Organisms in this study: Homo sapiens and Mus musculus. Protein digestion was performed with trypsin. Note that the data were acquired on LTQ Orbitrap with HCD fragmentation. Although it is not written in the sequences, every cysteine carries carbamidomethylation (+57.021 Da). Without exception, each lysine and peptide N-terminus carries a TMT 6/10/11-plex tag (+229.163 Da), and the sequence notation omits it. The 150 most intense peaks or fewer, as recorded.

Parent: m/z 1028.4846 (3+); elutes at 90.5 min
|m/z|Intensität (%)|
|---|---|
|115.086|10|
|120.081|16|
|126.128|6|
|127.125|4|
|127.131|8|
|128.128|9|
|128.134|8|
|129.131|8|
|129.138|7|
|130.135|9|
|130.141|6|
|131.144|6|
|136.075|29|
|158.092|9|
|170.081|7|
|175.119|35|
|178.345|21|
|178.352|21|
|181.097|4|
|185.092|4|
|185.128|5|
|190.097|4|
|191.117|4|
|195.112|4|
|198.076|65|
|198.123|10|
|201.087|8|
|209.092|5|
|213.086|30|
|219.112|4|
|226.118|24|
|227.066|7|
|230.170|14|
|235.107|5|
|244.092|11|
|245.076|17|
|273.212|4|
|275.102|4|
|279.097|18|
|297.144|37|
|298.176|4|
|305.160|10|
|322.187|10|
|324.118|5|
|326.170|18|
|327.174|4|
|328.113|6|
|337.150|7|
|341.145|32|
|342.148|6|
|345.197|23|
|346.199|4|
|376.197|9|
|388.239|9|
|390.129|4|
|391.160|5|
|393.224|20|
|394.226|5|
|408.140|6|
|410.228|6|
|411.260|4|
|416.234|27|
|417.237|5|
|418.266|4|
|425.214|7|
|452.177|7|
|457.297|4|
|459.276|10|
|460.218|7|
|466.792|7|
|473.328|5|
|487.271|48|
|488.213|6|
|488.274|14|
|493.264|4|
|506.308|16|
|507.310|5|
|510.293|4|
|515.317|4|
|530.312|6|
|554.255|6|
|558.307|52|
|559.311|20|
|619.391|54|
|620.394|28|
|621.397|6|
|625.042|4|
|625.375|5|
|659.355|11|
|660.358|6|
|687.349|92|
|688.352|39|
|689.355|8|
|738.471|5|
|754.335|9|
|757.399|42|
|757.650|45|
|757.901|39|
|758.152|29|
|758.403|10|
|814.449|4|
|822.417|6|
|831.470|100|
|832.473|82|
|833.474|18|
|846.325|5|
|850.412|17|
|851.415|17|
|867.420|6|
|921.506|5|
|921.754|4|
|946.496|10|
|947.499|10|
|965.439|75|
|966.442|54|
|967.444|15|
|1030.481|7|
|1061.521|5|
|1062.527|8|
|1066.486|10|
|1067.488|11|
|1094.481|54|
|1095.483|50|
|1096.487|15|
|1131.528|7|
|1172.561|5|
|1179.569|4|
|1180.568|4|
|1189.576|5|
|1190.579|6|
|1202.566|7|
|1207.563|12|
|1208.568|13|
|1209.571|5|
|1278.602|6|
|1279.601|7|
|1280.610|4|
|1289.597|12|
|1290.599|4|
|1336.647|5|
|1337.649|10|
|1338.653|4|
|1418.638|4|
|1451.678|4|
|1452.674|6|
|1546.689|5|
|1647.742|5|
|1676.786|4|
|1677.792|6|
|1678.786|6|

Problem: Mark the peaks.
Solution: 175.119 y1+ | 322.187 y2+ | 393.224 y3+ | 506.308 y4+ | 619.391 y5+ | 831.470 y7+ | 946.496 y8+ | 1061.521 y9+ | 1189.576 y10+ | 1336.647 y11+ | 1451.678 y12+ | 1676.786 y14+ | 345.197 b1+ | 416.234 b2+ | 487.271 b3+ | 558.307 b4+ | 687.349 b5+ | 850.412 b6+ | 965.439 b7+ | 1094.481 b8+ | 1207.563 b9+ | 1278.602 b10+ | 158.092 y1-NH3+ | 305.160 y2-NH3+ | 376.197 y3-NH3+ | 814.449 y7-NH3+ | 1172.561 y10-NH3+ | 388.239 a2+ | 459.276 a3+ | 530.312 a4+ | 659.355 a5+ | 822.417 a6+ | 1066.486 a8+ | 1179.569 a9+ | 185.092 internal-DP-CO | 185.128 internal-LA | 191.117 internal-AF-CO | 198.123 internal-PQ-CO | 201.087 internal-AE | 213.086 internal-DP | 219.112 internal-AF | 226.118 internal-PQ | 227.066 internal-DE-H2O | 244.092 internal-QD | 245.076 internal-DE | 279.097 internal-YD | 326.170 internal-PDI | 328.113 internal-DDP | 341.145 internal-PQD | 390.129 internal-EYD-H2O | 391.160 internal-QDF | 408.140 internal-EYD | 488.213 internal-PQDF | 510.293 internal-PDIIA | 120.081 F immonium | 136.075 Y immonium | 230.170 cleaved tag | 126.128 tag reporter | 127.125 tag reporter | 127.131 tag reporter | 128.128 tag reporter | 128.134 tag reporter | 129.131 tag reporter | 129.138 tag reporter | 130.135 tag reporter | 130.141 tag reporter | 131.144 tag reporter | 327.174 internal-PDI M+1 | 342.148 internal-PQD M+1 | 346.199 b1+ M+1 | 394.226 y3+ M+1 | 417.237 b2+ M+1 | 488.274 b3+ M+1 | 507.310 y4+ M+1 | 559.311 b4+ M+1 | 620.394 y5+ M+1 | 621.397 y5+ M+2 | 660.358 a5+ M+1 | 688.352 b5+ M+1 | 689.355 b5+ M+2 | 832.473 y7+ M+1 | 833.474 y7+ M+2 | 851.415 b6+ M+1 | 947.499 y8+ M+1 | 966.442 b7+ M+1 | 967.444 b7+ M+2 | 1067.488 a8+ M+1 | 1095.483 b8+ M+1 | 1096.487 b8+ M+2 | 1180.568 a9+ M+1 | 1190.579 y10+ M+1 | 1208.568 b9+ M+1 | 1209.571 b9+ M+2 | 1279.601 b10+ M+1 | 1280.610 b10+ M+2 | 1452.674 y12+ M+1 | 1677.792 y14+ M+1 | 1678.786 y14+ M+2

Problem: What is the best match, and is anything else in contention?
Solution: DAAAEYDELAEPQDFQDDPDIIAFR 99%

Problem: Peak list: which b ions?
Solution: b1, b2, b3, b4, b5, b6, b7, b8, b9 and b10.

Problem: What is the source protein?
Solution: Dynactin subunit 4 (DCTN4, Q9UJW0, Homo sapiens), residues 371 to 395.

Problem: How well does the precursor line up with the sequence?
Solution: Theoretical m/z = 1028.4822, thus error = +2.4 ppm.